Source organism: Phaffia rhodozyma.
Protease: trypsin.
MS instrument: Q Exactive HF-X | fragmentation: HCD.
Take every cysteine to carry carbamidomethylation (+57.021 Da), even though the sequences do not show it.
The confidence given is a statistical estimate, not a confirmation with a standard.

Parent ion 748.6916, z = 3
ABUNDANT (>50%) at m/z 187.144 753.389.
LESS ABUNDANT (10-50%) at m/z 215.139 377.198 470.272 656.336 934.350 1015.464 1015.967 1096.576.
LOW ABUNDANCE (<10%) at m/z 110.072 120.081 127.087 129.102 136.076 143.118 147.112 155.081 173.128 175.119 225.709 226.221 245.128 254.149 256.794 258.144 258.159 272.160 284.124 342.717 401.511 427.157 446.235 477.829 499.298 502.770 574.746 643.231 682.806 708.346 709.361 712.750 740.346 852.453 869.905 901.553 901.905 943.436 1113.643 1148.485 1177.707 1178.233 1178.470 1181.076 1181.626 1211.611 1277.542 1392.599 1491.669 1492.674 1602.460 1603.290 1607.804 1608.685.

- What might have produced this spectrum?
  TLGSFSESSHDPFVPGEPTPR (prob. 0.99)

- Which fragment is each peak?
  imm. H = 110.072, imm. F = 120.081, internal-PG-CO = 127.087, internal-PG = 155.081, y1 = 175.119, a2 = 187.144, b2 = 215.139, internal-PF = 245.128, b3-H2O = 254.149, internal-LGS = 258.144, b3 = 272.160, internal-PGE = 284.124, y7^2+ = 377.198, internal-SSHD = 427.157, y4 = 470.272, b11^2+ = 574.746, y6 = 656.336, y7 = 753.389, y8 = 852.453, y16^2+ = 869.905, y17^2+ = 943.436, y19^2+ = 1015.464, y19^2+ 13C = 1015.967, y10 = 1096.576, b11 = 1148.485, y11 = 1211.611, b13 = 1392.599, b14 = 1491.669, b14 13C = 1492.674

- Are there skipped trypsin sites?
  No missed sites.